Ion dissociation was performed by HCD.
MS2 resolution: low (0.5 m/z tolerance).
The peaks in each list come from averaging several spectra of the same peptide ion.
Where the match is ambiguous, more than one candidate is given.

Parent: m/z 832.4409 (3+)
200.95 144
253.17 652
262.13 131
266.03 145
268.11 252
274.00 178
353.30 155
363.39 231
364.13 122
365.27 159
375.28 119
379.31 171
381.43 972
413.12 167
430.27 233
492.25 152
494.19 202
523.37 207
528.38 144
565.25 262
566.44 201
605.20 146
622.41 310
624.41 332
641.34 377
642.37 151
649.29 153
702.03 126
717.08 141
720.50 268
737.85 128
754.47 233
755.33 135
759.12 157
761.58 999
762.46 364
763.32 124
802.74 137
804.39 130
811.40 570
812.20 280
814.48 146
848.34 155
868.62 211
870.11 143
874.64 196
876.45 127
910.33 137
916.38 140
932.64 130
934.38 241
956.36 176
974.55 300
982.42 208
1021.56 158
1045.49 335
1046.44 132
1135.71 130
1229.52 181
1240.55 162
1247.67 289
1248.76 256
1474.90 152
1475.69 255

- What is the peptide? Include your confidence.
  VHQYLLGYASDLNFLPVALQPH
Probability correct: 99%

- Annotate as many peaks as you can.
  y2: 253.17
y3-NH3: 364.13
b3: 365.27
y3 or y7²⁺: 381.43
y4: 494.19
b9²⁺: 523.37
b4: 528.38
y5: 565.25
b11²⁺: 624.41
b5: 641.34
b5 isotope: 642.37
y13-H2O²⁺: 717.08
b13²⁺: 737.85
b6: 754.47
b6 isotope: 755.33
y7 or y14²⁺: 761.58
b7 or b14²⁺: 811.40
y8: 874.64
b16²⁺: 916.38
b8: 974.55
y9: 1021.56
b9: 1045.49
b9 isotope: 1046.44
y10: 1135.71
b11: 1247.67
b13: 1474.90

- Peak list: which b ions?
  b3, b4, b5, b6, b8, b9, b11, b13 and b16.